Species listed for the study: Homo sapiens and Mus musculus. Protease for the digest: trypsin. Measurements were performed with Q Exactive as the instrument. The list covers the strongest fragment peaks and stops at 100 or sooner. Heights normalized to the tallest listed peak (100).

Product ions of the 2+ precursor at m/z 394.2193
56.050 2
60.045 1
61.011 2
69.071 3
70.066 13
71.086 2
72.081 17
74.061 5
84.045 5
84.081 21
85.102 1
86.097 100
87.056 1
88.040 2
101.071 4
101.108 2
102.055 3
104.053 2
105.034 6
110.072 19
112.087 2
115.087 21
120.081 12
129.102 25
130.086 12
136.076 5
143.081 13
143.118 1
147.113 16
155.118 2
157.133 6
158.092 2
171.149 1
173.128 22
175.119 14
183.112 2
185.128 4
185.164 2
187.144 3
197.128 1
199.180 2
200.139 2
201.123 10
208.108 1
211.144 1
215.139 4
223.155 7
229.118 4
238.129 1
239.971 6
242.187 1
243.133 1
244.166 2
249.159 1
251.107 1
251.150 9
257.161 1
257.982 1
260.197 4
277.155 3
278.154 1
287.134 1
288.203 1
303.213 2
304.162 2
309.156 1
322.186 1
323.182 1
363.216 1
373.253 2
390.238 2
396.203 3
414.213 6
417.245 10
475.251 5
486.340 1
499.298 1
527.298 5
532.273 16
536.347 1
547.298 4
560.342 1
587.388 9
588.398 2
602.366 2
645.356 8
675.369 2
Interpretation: AALDLER - 0.98
Modifications: none; Elemental formula: C33H58N10O12; Theoretical neutral mass: 786.4236 Da; Bonds covered: 5 of 6; Protein: Envoplakin (EVPL, Q92817); Position in protein: 633-639; Species: Homo sapiens; Neutral mass: 786.424 Da
Assignments:
ion	m/z
y1	175.119
y2	304.162
y3	417.245
y4	532.273
y5	645.356
y5++	323.182
b2	143.081
y1-NH3	158.092
y2-NH3	287.134
a2	115.087
Imm-E-H2O	84.045
Imm-L/I	86.097
Imm-D	88.040
Imm-E	102.055
Imm-R-NH3	112.087